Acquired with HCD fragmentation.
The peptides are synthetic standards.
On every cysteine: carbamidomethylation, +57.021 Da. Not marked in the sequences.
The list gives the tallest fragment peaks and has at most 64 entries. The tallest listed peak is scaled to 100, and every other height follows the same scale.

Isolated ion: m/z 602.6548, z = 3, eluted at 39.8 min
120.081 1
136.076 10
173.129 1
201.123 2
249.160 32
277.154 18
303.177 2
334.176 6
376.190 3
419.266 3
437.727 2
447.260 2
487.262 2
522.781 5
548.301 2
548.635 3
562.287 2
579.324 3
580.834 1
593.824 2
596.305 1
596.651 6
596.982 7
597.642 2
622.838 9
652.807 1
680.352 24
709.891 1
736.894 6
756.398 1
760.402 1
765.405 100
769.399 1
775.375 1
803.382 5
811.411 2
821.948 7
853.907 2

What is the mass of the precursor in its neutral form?
Multiplying (m/z − 1.00728) by 3 gives a neutral mass of 1804.943 Da.

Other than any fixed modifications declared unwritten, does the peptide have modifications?
No, nothing to report.

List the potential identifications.
YLGLDSIAVGGSRVDGAR
Probability correct: 0.99

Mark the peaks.
303.18 → y3 +GAR
760.40 → y7
437.73 → y9(2+) +GG
487.26 → y10(2+) +V
522.78 → y11(2+) +A
579.32 → y12(2+) +I
622.84 → y13(2+) +S
680.35 → y14(2+) +D
736.89 → y15(2+) +L
765.41 → y16(2+) +G
821.95 → y17(2+) +L
548.30 → y17(3+)
277.15 → b2 +YL
334.18 → b3 +G
447.26 → b4 +L
562.29 → b5 +D
756.40 → y16-H2O(2+)
249.16 → a2
419.27 → a4
596.65 → precursor-H2O(3+)
596.98 → precursor-NH3(3+)
173.13 → internal SI-CO
201.12 → internal SI
136.08 → imm(Y)
548.64 → y17(3+)+i